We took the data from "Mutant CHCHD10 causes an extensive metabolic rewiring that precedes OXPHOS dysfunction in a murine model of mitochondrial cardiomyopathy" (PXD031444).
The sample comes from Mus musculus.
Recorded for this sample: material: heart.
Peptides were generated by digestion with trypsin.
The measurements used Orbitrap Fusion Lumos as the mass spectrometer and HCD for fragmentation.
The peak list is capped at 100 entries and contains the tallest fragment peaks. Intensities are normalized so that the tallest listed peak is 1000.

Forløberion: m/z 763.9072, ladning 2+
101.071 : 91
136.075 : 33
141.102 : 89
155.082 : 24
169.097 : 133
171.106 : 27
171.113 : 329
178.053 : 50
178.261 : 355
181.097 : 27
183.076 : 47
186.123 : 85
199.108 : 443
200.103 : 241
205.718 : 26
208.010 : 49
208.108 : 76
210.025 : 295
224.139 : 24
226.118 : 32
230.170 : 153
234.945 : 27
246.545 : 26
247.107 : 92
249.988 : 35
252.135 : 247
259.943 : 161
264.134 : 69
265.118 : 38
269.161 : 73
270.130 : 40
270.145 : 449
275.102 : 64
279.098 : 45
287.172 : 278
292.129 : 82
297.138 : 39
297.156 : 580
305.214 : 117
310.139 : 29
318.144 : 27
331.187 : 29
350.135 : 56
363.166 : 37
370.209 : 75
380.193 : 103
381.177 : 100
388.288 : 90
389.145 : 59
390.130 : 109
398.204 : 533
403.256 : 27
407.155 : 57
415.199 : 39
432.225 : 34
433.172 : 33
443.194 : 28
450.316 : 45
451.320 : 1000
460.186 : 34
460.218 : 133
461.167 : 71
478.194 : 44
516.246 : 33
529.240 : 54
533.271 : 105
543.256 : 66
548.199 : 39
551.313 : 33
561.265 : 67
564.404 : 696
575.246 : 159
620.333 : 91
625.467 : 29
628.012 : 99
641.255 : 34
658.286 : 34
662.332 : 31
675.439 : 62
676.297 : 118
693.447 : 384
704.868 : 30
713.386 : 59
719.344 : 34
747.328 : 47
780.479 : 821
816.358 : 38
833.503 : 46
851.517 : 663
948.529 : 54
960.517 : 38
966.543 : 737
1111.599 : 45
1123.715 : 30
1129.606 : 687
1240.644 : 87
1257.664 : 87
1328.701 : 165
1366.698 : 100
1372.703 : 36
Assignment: TPAQYDASELK(tmtpro) [0.99]
Modified residues: a TMTpro tag on K11 | Formula: C61[13C]7H108N14[15N]2O23 | Monoisotopic mass: 1525.7949 Da | Mass error: +3.3 ppm | Intensity explained: 76% | Backbone bonds with an ion: 10 of 10 | From protein: Annexin A2 (Anxa2, P07356) | Protein positions: 105-115 | Observed mass: 1525.800 Da | Stretches of unproven order: none
Marked peaks:
mz,ion
101.071,Q immonium
136.075,Y immonium
141.102,int. PA-CO
169.097,int. PA
171.113,a2
181.097,b2-H2O
199.108,b2
200.103,int. AQ
252.135,b3-H2O
264.134,int. QY-CO
270.145,b3
279.098,int. YD
292.129,int. QY
297.156,int. PAQ
305.214,tag ion
350.135,int. YDA
363.166,int. AQY
370.209,a4
380.193,b4-H2O
381.177,b4-NH3
398.204,b4
407.155,int. QYD
451.320,y1
460.218,int. PAQY
478.194,int. AQYD
533.271,a5
543.256,b5-H2O
561.265,b5
564.404,y2
575.246,int. PAQYD
620.333,y8-H2O++
658.286,b6-H2O
675.439,y3-H2O
676.297,b6
693.447,y3
704.868,y10-NH3++
713.386,y10++
747.328,b7
780.479,y4
816.358,b8-H2O
833.503,y5-H2O
851.517,y5
948.529,y6-H2O
966.543,y6
1111.599,y7-H2O
1129.606,y7
1240.644,y8-NH3
1257.664,y8
1328.701,y9